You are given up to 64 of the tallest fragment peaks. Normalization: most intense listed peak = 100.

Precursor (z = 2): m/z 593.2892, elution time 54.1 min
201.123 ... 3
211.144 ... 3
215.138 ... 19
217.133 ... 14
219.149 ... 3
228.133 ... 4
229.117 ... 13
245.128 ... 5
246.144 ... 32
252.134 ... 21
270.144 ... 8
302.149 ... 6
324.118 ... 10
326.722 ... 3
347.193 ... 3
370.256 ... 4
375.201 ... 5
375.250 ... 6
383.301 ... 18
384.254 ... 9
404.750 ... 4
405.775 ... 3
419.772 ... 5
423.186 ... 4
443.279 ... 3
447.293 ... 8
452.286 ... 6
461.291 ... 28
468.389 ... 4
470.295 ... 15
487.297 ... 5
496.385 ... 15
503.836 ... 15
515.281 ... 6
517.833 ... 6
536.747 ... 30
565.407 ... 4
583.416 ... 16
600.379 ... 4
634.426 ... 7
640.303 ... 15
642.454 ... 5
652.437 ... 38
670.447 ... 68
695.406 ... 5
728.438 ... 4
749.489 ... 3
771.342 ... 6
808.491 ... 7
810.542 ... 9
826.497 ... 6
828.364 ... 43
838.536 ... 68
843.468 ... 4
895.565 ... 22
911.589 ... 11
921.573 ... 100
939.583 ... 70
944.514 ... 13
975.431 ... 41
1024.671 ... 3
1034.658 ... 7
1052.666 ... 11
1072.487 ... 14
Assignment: IPFGMGTYGSR (prob. 99%)
Monoisotopic mass: 1184.5648 Da; Precursor error: -0.8 ppm; Explained intensity: 16%; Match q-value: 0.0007; Stretches of unproven order: G6-R11
Ion assignments: 640.30: y6 | 771.34: y7 +M | 828.36: y8 +G | 975.43: y9 +F | 1072.49: y10 +P | 536.75: y10²⁺ | 211.14: b2 +IP

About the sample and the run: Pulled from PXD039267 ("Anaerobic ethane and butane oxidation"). Sample conditions: organism: enrichment culture dominated by Candidatus Alkanivorans nitratireducens; material: enrichment culture cells; treatment: butane and nitrate; time: Phase 2 (nitrite reduction after nitrate depletion); setting: anaerobic bioreactor. The protease here was trypsin. Tandem mass spectra were obtained on Q Exactive by means of HCD fragmentation.